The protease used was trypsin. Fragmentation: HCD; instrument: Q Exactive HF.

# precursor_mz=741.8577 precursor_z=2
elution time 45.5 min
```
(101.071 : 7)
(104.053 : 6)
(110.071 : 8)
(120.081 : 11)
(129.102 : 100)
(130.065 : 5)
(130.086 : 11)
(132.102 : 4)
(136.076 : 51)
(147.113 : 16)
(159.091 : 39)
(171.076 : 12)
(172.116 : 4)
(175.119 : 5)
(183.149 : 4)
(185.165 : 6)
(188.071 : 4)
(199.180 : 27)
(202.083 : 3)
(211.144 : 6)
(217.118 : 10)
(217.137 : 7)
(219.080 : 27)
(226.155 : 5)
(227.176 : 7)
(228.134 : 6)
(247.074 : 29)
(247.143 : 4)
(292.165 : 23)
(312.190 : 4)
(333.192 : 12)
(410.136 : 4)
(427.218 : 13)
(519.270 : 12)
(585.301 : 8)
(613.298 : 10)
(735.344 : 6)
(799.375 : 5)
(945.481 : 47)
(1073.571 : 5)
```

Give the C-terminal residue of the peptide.
Lysine [K].

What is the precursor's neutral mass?
M = (m/z − 1.00728) × 2 = 1481.701 Da.

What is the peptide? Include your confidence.
DMYKPLTDWWK - secure, 99%

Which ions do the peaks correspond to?
mz,ion
104.053,imm. M
129.102,y1-H2O+
130.086,y1-NH3+
136.076,imm. Y
147.113,y1+
159.091,imm. W
183.149,int. PL-CO
211.144,int. PL
219.080,a2+
226.155,int. KP
247.074,b2+
292.165,int. YK
312.190,int. PLT
333.192,y2+
410.136,b3+
427.218,int. PLTD
519.270,y3+
613.298,int. PLTDW
735.344,y5+
799.375,int. PLTDWW
945.481,y7+
1073.571,y8+